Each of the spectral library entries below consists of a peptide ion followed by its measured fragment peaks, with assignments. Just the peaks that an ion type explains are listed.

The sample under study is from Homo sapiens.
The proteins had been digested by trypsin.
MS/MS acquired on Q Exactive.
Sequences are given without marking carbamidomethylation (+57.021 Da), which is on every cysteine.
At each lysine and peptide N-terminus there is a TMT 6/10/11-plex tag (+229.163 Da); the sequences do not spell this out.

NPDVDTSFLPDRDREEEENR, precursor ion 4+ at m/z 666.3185
(112.087 : 14) imm R-NH3
(120.080 : 79) imm F
(158.092 : 13) y1-NH3
(175.118 : 57) y1
(185.092 : 13) internal-PD-CO
(213.086 : 37) internal-PD
(230.170 : 75) tag ion
(272.135 : 17) y2-NH3
(289.161 : 37) y2
(316.217 : 18) a1
(344.212 : 88) b1
(418.203 : 13) y3
(481.219 : 12) y7++
(547.245 : 11) y4
(556.291 : 100) b3
(608.270 : 14) y9-NH3++
(655.359 : 21) b4
(676.289 : 11) y5
(714.309 : 19) y11-NH3++
(770.386 : 41) b5
(940.455 : 12) b7-H2O
(958.466 : 13) b7
Confidence: secure, 99%

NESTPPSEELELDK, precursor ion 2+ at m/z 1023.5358
(230.170 : 100) tag ion
(316.217 : 9) a1
(344.212 : 22) b1
(376.275 : 70) y1
(411.186 : 8) internal-PPSE
(443.176 : 7) internal-PSEE
(445.260 : 19) a2
(473.254 : 37) b2
(491.302 : 12) y2
(532.292 : 8) a3
(540.230 : 11) internal-PPSEE
(542.277 : 6) b3-H2O
(560.286 : 38) b3
(604.384 : 15) y3
(633.340 : 23) a4
(643.322 : 12) b4-H2O
(661.333 : 34) b4
(733.425 : 9) y4
(846.506 : 10) y5
(1385.730 : 6) y10
Confidence: secure, 99%

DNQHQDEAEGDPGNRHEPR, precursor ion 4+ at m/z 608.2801
(110.071 : 100) imm H
(112.087 : 7) imm R-NH3
(158.093 : 10) y1-NH3
(175.119 : 48) y1
(230.170 : 22) tag ion
(249.098 : 13) internal-HE-H2O
(255.145 : 17) y2-NH3
(267.109 : 11) internal-HE
(272.172 : 97) y2
(345.198 : 18) b1
(362.682 : 7) b4++
(383.204 : 7) y3-H2O
(425.226 : 15) internal-PGNR
(459.240 : 19) b2
(475.713 : 7) b6-NH3++
(481.750 : 40) y8++
(484.226 : 13) b6++
(538.276 : 7) y4
(548.746 : 6) b7++
(559.305 : 27) a3
(562.287 : 9) internal-PGNRH
(587.299 : 68) b3
(691.327 : 29) internal-PGNRHE
(696.362 : 11) a4
(724.359 : 14) b4
Confidence: secure, 99%